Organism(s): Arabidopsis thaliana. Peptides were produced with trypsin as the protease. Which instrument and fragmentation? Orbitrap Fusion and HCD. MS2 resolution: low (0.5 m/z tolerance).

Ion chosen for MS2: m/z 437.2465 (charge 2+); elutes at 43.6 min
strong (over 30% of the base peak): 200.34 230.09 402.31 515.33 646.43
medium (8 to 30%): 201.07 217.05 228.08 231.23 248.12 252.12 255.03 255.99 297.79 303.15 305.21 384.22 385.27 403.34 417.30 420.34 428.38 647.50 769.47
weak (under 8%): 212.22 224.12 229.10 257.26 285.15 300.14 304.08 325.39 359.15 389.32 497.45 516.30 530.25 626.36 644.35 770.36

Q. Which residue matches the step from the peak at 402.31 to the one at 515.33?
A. Taking the difference yields 113.02, in agreement with leucine or isoleucine (L/I), residue mass 113.08.

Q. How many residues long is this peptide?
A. 8 residues long.

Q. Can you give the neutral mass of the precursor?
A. It is 872.478 Da, since (m/z − 1.00728) × 2 gives that value.

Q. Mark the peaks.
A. y2 = 248.12; y3 = 305.21; y4 = 402.31; y5 = 515.33; y6 = 646.43; b2 = 228.08; b3 = 359.15; b6 = 626.36; y4-H2O = 384.22; y5-H2O = 497.45; a2 = 200.34; precursor-H2O++ = 428.38; y4 isotope = 403.34; y5 isotope = 516.30; y6 isotope = 647.50

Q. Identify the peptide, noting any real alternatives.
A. NLMLPGTK (0.99)